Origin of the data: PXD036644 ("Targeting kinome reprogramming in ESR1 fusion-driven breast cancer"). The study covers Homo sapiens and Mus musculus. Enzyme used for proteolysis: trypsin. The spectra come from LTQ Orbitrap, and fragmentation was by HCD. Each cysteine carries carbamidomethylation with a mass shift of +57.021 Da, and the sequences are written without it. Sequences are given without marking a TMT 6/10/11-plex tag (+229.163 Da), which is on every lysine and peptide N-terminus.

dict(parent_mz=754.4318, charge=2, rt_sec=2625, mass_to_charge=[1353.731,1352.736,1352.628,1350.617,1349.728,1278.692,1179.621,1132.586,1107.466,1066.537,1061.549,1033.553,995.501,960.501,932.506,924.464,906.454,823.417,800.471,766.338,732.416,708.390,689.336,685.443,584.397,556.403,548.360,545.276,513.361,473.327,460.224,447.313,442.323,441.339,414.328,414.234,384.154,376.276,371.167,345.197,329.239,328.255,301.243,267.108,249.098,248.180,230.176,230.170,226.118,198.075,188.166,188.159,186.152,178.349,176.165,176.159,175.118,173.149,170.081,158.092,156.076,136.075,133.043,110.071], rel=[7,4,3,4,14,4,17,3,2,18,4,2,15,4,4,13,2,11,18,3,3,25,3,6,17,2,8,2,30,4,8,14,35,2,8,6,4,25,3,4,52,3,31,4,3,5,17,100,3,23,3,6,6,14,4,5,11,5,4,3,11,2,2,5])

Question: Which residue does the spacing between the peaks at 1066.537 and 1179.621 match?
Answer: The gap equals 113.084 and corresponds to leucine or isoleucine (L/I), which has a residue mass of 113.084.

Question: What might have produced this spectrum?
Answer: {"VIAATDCTAK": 0.99}

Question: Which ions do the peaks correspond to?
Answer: immonium C(cam) = 133.043, intact tag = 230.170, a1 = 301.243, b1 = 329.239, y1 = 376.276, a2 = 414.328, b2 = 442.323, y2 = 447.313, b3 = 513.361, y3 = 548.360, a4 = 556.403, b4 = 584.397, b5 = 685.443, y4 = 708.390, b6 = 800.471, y5 = 823.417, y6-H2O = 906.454, y6 = 924.464, a7 = 932.506, b7 = 960.501, y7 = 995.501, a8 = 1033.553, b8 = 1061.549, y8 = 1066.537, b9 = 1132.586, y9 = 1179.621

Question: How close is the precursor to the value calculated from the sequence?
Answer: With a calculated m/z of 754.4314, the error comes to +0.6 ppm.

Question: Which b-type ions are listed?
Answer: b1, b2, b3, b4, b5, b6, b7, b8 and b9.